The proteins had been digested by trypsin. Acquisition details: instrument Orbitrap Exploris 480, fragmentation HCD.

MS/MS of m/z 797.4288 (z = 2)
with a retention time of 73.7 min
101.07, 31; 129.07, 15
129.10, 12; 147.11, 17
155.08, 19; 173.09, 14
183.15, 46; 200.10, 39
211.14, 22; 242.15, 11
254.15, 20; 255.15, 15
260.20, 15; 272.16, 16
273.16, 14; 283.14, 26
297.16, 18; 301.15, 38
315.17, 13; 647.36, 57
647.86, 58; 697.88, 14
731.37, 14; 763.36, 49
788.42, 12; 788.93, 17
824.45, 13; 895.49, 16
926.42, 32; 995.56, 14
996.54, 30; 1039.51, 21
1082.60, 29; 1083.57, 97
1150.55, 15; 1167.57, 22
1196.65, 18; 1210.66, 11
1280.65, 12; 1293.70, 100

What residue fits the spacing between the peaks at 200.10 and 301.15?
Difference 101.05, in line with threonine (T) (residue mass 101.05).

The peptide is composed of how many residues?
It contains 16 residues.

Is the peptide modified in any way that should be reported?
None.

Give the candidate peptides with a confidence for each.
AGATPISTANYSSLLK
Est. probability: 0.99

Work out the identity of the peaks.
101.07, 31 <a2>; 129.07, 15 <b2>
129.10, 12 <y1-H2O>; 147.11, 17 <y1>
155.08, 19 <internal-AT-H2O>; 173.09, 14 <internal-AT>
183.15, 46 <internal-PI-CO>; 200.10, 39 <b3>
211.14, 22 <internal-PI>; 242.15, 11 <n/a>
254.15, 20 <n/a>; 255.15, 15 <n/a>
260.20, 15 <y2>; 272.16, 16 <n/a>
273.16, 14 <a4>; 283.14, 26 <b4-H2O>
297.16, 18 <n/a>; 301.15, 38 <b4>
315.17, 13 <n/a>; 647.36, 57 <y12²⁺>
647.86, 58 <y12²⁺ 13C>; 697.88, 14 <y13²⁺>
731.37, 14 <n/a>; 763.36, 49 <n/a>
788.42, 12 <precursor-H2O²⁺>; 788.93, 17 <precursor-H2O²⁺ 13C>
824.45, 13 <y7>; 895.49, 16 <y8>
926.42, 32 <n/a>; 995.56, 14 <n/a>
996.54, 30 <y9>; 1039.51, 21 <n/a>
1082.60, 29 <n/a>; 1083.57, 97 <y10>
1150.55, 15 <n/a>; 1167.57, 22 <n/a>
1196.65, 18 <y11>; 1210.66, 11 <n/a>
1280.65, 12 <n/a>; 1293.70, 100 <y12>
Further peaks fit a co-eluting peptide: VSQIQLYPNEFEK [z=2] - b3 315.17; y6 763.36; y7 926.42; y8 1039.51; y9 1167.57; y10 1280.65